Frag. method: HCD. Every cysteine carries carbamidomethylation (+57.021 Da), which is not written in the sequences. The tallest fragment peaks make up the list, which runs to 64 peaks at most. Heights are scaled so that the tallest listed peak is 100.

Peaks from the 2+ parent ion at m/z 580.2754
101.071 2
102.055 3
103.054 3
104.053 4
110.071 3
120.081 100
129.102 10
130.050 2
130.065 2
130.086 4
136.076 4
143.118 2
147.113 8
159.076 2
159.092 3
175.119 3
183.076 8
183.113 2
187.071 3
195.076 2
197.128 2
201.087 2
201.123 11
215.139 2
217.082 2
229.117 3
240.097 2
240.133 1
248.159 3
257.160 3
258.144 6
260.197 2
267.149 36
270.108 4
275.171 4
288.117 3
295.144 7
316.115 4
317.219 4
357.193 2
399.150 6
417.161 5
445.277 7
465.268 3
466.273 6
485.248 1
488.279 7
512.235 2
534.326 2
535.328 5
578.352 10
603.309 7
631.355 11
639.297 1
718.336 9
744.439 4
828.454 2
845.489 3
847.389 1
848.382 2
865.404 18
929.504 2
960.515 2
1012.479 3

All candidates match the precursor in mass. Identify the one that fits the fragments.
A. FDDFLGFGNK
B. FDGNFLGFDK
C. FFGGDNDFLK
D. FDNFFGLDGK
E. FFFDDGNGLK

FFFDDGNGLK, candidate E. Count of matched b and y ions: 2 for A, 2 for B, 5 for C, 2 for D and 9 for E.

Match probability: 0.99
Marked peaks:
ion	m/z
y1	147.113
y2	260.197
y3	317.219
y5	488.279
y6	603.309
y7	718.336
y8	865.404
y9	1012.479
b2	295.144
y1-H2O	129.102
y1-NH3	130.086
y8-H2O	847.389
y8-NH3	848.382
a2	267.149
imm. F	120.081